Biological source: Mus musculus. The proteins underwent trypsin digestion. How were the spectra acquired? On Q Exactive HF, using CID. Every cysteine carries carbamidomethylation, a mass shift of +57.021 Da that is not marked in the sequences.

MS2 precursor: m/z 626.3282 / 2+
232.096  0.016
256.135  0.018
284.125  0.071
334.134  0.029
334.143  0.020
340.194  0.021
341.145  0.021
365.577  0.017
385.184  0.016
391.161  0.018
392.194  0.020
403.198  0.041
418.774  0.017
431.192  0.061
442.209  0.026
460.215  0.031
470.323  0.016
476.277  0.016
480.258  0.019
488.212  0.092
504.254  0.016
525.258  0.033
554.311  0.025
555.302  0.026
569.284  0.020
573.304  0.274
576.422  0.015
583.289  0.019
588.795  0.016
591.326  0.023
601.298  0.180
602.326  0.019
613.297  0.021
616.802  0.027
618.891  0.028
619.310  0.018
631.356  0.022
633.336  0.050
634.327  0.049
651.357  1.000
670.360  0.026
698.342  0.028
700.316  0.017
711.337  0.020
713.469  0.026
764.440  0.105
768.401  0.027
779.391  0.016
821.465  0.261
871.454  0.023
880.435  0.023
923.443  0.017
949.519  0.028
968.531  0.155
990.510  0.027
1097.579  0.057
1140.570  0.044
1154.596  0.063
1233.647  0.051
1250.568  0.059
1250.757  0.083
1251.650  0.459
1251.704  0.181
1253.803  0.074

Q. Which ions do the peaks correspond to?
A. 554.311 y6; 651.357 y7; 764.440 y8; 821.465 y9; 968.531 y10; 1097.579 y11; 1154.596 y12; 284.125 b3; 431.192 b4; 488.212 b5; 601.298 b6; 698.342 b7; 480.258 y5-NH3; 634.327 y7-NH3; 569.284 y12-NH3^2+; 583.289 b6-H2O; 403.198 a4; 573.304 a6; 670.360 a7; 1251.650 prec; 334.143 internal GEF; 391.161 internal GEFG

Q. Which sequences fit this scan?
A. PGEFGLPGPAGPR
Confidence: 99%

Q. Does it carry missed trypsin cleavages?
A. The peptide contains none.